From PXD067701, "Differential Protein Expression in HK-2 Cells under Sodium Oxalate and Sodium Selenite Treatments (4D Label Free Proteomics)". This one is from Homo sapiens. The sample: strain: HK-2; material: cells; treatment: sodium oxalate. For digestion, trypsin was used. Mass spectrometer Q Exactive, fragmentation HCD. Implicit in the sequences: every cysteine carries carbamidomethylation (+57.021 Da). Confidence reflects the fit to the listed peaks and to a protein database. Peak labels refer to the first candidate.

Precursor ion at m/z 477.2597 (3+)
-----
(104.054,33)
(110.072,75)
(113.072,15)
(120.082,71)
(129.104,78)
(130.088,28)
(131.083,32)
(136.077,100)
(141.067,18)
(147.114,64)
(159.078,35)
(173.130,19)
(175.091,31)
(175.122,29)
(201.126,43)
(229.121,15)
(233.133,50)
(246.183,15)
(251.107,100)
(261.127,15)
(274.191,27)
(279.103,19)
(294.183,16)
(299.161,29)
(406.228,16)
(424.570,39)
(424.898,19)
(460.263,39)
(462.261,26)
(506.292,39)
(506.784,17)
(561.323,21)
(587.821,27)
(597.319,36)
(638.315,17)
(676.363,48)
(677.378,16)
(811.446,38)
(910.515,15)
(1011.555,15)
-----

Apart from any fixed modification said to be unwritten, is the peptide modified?
No.

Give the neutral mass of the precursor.
That works out to 1428.757 Da: (m/z − 1.00728) × 3.

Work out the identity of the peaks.
ion	m/z
y1	175.122
y2	274.191
y4	460.263
y5	597.319
y5++	299.161
y7	811.446
y7++	406.228
y8	910.515
y9	1011.555
y9++	506.292
y10++	587.821
y11+++	424.570
b2	159.078
b2-H2O	141.067
a2	131.083
Imm-H	110.072
Imm-Y	136.077

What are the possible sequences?
GTPYTVTLHGEVR, probability 99%